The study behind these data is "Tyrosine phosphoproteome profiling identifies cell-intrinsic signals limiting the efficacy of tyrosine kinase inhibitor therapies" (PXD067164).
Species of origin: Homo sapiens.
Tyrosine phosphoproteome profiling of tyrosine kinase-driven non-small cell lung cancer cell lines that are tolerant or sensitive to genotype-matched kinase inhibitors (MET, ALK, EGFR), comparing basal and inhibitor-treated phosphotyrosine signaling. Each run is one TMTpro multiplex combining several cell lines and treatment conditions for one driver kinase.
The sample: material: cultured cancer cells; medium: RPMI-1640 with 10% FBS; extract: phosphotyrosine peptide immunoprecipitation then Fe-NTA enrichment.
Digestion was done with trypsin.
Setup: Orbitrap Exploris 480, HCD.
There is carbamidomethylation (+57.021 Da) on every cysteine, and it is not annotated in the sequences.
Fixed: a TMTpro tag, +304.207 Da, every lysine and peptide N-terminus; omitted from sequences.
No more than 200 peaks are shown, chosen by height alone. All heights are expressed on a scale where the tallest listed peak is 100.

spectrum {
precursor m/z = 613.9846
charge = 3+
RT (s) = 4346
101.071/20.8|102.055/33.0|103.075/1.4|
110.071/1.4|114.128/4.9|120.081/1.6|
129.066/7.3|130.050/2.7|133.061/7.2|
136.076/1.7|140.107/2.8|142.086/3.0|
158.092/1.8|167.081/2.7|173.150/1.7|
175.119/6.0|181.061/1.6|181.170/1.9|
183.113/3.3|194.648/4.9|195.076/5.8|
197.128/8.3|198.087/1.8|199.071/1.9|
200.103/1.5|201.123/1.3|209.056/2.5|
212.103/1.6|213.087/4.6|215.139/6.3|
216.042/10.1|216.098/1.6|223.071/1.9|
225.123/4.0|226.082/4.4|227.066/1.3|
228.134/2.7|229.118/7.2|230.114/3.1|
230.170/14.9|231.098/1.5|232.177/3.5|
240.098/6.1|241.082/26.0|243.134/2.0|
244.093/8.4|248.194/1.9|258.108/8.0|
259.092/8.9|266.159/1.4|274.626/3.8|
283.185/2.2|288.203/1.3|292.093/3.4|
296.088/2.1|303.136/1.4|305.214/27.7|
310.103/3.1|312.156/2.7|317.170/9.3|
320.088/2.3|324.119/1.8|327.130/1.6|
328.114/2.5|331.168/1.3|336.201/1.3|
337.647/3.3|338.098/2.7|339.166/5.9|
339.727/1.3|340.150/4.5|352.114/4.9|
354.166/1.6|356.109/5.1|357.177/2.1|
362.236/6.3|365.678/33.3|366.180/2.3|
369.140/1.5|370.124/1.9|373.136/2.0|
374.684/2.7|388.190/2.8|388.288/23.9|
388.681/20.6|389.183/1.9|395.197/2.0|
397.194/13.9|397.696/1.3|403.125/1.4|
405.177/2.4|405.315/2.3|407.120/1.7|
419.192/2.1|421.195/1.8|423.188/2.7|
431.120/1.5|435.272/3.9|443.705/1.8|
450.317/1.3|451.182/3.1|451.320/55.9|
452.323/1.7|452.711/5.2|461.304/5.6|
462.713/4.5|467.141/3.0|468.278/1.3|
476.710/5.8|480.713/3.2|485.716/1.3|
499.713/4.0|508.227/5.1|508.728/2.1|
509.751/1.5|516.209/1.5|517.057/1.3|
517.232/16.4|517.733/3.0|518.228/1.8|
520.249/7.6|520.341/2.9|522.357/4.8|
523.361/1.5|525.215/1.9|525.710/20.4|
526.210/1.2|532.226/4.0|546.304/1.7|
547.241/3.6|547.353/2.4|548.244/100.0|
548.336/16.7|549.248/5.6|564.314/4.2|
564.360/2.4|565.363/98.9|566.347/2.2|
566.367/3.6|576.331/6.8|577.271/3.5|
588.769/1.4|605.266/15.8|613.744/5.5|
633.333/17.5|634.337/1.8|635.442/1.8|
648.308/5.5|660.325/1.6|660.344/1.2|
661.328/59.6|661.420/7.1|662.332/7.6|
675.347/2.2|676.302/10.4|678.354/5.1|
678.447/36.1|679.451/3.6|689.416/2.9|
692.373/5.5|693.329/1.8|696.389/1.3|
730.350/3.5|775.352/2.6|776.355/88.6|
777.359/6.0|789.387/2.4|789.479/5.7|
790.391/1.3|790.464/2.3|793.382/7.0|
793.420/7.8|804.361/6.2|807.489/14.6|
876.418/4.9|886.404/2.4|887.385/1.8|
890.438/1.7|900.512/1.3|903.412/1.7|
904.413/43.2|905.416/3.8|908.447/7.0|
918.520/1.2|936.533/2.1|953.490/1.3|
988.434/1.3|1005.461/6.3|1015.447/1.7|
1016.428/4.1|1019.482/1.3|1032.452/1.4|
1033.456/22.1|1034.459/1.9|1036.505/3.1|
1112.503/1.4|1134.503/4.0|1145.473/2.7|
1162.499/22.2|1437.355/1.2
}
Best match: Y[Phospho]IDQEELNK (99%)
Modifications: phosphorylation on Y1; Formula: C66[13C]14H129N14[15N]4O28P; Theoretical neutral mass: 1838.9312 Da; Error: +0.4 ppm; Share of listed intensity explained: 60%; Bonds covered: 8 of 8; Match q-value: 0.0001; Observed mass: 1838.932 Da; Order not shown by the fragments: none
Interpreted peaks: 101.07 = Imm-Q; 102.06 = Imm-E; 136.08 = Imm-Y; 201.12 = internal ID-CO; 215.14 = internal EL-CO; 216.04 = Imm-Y(ph); 216.10 = internal DQ-CO; 225.12 = internal EL-H2O; 228.13 = internal LN; 229.12 = internal ID; 230.11 = internal QE-CO; 231.10 = internal EE-CO; 240.10 = internal QE-H2O; 241.08 = internal EE-H2O; 243.13 = internal EL; 244.09 = internal DQ; 258.11 = internal QE; 259.09 = internal EE; 283.19 = y2^2; 305.21 = whole tag; 339.73 = y3^2; 357.18 = internal IDQ; 373.14 = internal DQE; 451.32 = y1; 452.32 = y1 iso1; 520.25 = a1; 547.35 = y2-H2O; 548.24 = b1; 548.34 = y2-NH3; 549.25 = b1 iso1; 565.36 = y2; 566.37 = y2 iso1; 633.33 = a2; 634.34 = a2 iso1; 661.33 = b2; 661.42 = y3-NH3; 662.33 = b2 iso1; 678.45 = y3; 679.45 = y3 iso1; 776.36 = b3; 777.36 = b3 iso1; 789.48 = y4-H2O; 790.46 = y4-NH3; 807.49 = y4; 876.42 = a4; 886.40 = b4-H2O; 887.39 = b4-NH3; 904.41 = b4; 905.42 = b4 iso1; 918.52 = y5-H2O; 936.53 = y5; 1005.46 = a5; 1015.45 = b5-H2O; 1016.43 = b5-NH3; 1033.46 = b5; 1034.46 = b5 iso1; 1134.50 = a6; 1145.47 = b6-NH3; 1162.50 = b6